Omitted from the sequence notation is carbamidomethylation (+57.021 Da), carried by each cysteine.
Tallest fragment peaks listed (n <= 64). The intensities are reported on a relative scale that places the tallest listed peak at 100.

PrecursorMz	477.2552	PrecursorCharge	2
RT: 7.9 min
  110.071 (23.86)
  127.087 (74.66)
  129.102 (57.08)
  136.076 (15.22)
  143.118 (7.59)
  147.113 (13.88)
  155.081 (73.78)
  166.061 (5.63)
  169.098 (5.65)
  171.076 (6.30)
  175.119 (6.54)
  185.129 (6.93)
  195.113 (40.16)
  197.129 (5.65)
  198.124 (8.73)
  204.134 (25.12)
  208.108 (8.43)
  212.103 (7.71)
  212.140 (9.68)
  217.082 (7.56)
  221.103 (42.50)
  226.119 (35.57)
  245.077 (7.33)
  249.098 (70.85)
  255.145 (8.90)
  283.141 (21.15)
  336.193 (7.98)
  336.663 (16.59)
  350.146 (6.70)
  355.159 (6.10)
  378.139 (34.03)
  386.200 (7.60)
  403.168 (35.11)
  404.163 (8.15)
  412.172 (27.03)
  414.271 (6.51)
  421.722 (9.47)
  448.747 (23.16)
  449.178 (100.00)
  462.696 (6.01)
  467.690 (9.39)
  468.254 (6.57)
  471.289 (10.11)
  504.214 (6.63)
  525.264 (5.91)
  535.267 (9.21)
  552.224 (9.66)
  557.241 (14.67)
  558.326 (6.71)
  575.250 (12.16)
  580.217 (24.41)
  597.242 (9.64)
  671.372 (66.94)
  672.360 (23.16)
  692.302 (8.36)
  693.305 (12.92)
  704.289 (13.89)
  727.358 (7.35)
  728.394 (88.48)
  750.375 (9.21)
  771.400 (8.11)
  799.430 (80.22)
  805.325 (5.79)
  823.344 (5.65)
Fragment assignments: y1 +K = 147.113; y2 +G = 204.134; y4 +PI = 414.271; y5 +G = 471.289; y6 +S = 558.326; y7 +P(ox) = 671.372; y7++ = 336.193; y8 +G = 728.394; y9 +A = 799.430; y10++ +P = 448.747; b2 +GP = 155.081; b3 +A = 226.119; b4 +G = 283.141; b9 = 750.375; y1-H2O = 129.102; b3-H2O = 208.108; a2 = 127.087; a3 = 198.124; a4 = 255.145; precursor-H2O++ = 468.254; internal-PA = 169.098; internal-GP(ox) = 171.076; internal-P(ox)SGP = 355.159; internal-P(ox)SGPIG = 525.264
Peptide call: GPAGP(ox)SGPIGK
Posterior probability: 90%
Other contenders: nothing close
Calculated mass: 952.4978 Da; Mass error: -2.0 ppm; Backbone bonds with an ion: 9 of 10; Organism: Rattus norvegicus; Order not fixed by the main ion series: P8-I9

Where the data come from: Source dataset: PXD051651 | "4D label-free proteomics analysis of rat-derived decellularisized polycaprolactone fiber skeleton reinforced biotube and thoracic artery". The sample material stems from Rattus norvegicus. Decellularized scaffolds trypsin-digested; peptides separated on EASY-nLC 1000 nano-UHPLC, NSI ionization, analysed label-free (4D) on Orbitrap Exploris 480. Sample conditions: material: decellularized polycaprolactone fiber reinforced biotube. Protein digestion was performed with trypsin. Tandem mass spectra were obtained by HCD.